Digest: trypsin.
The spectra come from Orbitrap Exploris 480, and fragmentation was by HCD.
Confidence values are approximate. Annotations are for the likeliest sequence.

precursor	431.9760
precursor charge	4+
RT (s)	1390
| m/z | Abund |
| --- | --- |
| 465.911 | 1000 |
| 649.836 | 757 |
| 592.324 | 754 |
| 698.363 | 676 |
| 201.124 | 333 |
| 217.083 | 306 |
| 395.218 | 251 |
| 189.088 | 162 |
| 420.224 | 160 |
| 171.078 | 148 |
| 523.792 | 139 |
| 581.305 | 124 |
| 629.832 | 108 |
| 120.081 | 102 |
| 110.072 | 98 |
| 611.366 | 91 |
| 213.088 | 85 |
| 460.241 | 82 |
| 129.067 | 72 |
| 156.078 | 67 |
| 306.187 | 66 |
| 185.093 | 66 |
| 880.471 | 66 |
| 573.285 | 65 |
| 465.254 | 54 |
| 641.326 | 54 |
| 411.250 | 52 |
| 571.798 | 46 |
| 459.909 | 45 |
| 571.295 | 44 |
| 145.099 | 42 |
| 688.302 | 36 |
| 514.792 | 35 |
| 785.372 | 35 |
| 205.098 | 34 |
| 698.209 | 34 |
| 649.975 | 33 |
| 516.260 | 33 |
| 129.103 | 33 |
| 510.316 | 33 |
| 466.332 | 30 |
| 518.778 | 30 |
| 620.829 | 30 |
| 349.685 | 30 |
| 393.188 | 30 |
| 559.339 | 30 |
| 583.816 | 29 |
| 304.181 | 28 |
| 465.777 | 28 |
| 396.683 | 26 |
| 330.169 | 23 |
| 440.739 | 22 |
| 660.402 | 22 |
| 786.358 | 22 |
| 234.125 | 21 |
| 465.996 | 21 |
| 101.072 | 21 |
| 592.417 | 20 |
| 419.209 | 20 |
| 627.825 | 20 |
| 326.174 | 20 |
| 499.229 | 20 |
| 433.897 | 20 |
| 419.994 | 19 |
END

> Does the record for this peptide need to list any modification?
No reportable modification.

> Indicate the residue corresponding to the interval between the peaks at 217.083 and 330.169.
The separation is 113.086, consistent with leucine or isoleucine (L/I) at residue mass 113.084.

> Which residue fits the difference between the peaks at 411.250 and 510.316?
Peak-to-peak difference 99.066; matches valine (V), residue mass 99.068.

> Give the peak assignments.
mz,ion
156.078,y1+ +H
411.250,y3+ +RV
510.316,y4+ +V
611.366,y5+ +T
306.187,y5++
880.471,y8+ +PGD
440.739,y8++
592.324,y10++ +FR
395.218,y10+++
649.836,y11++ +D
698.363,y12++ +P
465.911,y12+++
349.685,y12++++
217.083,b2+ +TD
330.169,b3+ +I
583.816,y10-NH3++
641.326,y11-NH3++
189.088,a2+
185.093,PD-CO internal
201.124,TV internal
213.088,PD internal
304.181,FR internal
326.174,DIP internal
419.209,DFR internal
516.260,PDFR internal
110.072,imm. H
120.081,imm. F

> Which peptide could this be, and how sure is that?
TDIPDFRPGDTVRVH (99%)